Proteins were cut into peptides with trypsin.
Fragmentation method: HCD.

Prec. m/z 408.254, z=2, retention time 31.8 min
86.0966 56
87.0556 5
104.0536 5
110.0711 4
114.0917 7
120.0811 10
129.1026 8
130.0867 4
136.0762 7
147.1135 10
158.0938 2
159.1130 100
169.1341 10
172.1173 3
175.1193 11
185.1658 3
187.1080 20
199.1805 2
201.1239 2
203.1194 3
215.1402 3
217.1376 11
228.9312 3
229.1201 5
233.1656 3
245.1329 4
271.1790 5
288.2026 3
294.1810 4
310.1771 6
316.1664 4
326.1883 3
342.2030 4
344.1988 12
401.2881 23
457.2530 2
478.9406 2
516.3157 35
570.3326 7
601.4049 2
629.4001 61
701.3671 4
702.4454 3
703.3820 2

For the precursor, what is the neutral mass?
Subtract 1.00728 from the m/z and multiply the result by 2: 814.493 Da.

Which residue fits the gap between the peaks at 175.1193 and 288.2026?
They sit 113.0833 apart, and that matches leucine or isoleucine (L/I) (residue mass 113.0841).

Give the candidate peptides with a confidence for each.
SVIDILR, highly likely

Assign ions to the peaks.
imm. L/I: 86.0966
y1-NH3: 158.0938
a2: 159.1130
y1: 175.1193
b2: 187.1080
internal ID-CO: 201.1239
internal ID: 229.1201
y2-NH3: 271.1790
y2: 288.2026
internal IDI: 342.2030
y3: 401.2881
y4: 516.3157
y5: 629.4001

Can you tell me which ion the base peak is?
Assignment for m/z 159.1130: a2, i.e. the first 2 residues (SV), charge 1+, minus CO.

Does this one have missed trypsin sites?
No missed sites.

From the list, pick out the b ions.
b2.

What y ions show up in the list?
y1, y2, y3, y4 and y5.